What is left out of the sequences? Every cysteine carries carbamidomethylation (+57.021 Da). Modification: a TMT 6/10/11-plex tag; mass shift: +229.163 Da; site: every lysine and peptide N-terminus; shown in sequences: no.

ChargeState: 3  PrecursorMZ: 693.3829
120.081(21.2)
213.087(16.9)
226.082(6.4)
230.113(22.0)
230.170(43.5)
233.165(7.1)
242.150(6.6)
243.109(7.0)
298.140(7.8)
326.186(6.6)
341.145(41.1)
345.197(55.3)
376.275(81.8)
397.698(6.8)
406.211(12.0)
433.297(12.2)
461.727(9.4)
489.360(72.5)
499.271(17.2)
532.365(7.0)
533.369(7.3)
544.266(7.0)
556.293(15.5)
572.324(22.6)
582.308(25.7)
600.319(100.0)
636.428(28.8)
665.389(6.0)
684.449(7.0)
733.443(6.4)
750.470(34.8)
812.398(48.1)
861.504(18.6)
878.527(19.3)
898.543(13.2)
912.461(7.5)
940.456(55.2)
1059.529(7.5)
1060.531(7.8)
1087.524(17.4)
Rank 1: DPGTPDQFLQNFLK, very strong
Formula: C90[13C]8H150N20[15N]2O27
Calculated monoisotopic mass: 2077.1250 Da
Mass error: +0.9 ppm
Share of listed intensity explained: 83%
Bond coverage: 11 of 13
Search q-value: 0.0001
Taxon: Mus musculus
Precursor neutral mass: 2077.127 Da
Order not fixed by the main ion series: P2-G3, P5-D6
Identified fragments:
* 600.319 = b4
* 376.275 = y1
* 489.360 = y2
* 345.197 = b1
* 940.456 = b7
* 812.398 = b6
* 230.170 = whole tag
* 341.145 = internal PDQ
* 750.470 = y4
* 636.428 = y3
* 582.308 = b4-H2O
* 572.324 = a4
* 120.081 = immonium F
* 878.527 = y5
* 861.504 = y5-NH3
* 1087.524 = b8
* 499.271 = b3
* 213.087 = internal PD
* 1060.531 = a8 isotope
* 1059.529 = a8
* 912.461 = a7
* 243.109 = internal QN
* 242.150 = internal LQ
* 733.443 = y4-NH3

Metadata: The sample originates from Mus musculus. Experimental condition: material: jejunal tissue. The protein sample was treated with trypsin for digestion. Spectra were acquired by HCD fragmentation; the instrument was Orbitrap Fusion Lumos.